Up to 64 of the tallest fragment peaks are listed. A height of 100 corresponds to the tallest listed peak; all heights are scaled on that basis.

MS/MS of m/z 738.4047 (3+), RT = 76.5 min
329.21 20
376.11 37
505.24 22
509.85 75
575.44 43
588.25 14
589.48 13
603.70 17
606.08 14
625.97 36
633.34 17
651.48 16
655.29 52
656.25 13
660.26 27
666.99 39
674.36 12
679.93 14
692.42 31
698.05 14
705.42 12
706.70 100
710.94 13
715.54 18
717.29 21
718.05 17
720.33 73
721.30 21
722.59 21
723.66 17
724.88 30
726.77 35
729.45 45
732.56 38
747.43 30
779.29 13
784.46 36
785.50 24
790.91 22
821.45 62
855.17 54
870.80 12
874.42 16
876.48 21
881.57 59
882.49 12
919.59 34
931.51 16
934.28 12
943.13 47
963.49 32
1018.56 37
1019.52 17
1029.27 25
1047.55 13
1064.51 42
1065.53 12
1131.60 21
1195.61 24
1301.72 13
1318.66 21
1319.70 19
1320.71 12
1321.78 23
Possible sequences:
  [TMT6plex]-VPLQTLHMTSENQEK[TMT6plex] (99%)
Mods: a TMT 6/10/11-plex tag on the N-terminus and a TMT 6/10/11-plex tag on K15 | Calculated monoisotopic mass: 2212.1927 Da | Precursor error: -0.2 ppm | Cleavages seen: 10 of 14 | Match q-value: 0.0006 | Organism: Homo sapiens | Residues whose order the peaks leave open: P2-L6
Labelled peaks: 376.11 (y1), 505.24 (y2), 633.34 (y3), 747.43 (y4), 876.48 (y5), 963.49 (y6), 1064.51 (y7), 1195.61 (y8), 666.99 (y9++), 943.13 (y14++), 329.21 (b1), 881.57 (b6), 1018.56 (b7), 509.85 (b7++), 575.44 (b8++), 625.97 (b9++), 790.91 (b12++), 855.17 (b13++), 919.59 (b14++), 1131.60 (b8-H2O), 724.88 (b11-H2O++), 732.56 (prec-H2O+++), 882.49 (b6 isotope), 1019.52 (b7 isotope), 1065.53 (y7 isotope)

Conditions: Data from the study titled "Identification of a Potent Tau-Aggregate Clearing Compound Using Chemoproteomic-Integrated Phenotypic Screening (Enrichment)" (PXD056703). organism=Homo sapiens. Conditions of this sample: strain: SH-SY5Y; material: cell lysate; extract: streptavidin enrichment of probe-labelled proteins. Protease used: trypsin. Instrument: Orbitrap Fusion Lumos, CID. Expect fragment mass errors of up to 0.5 m/z.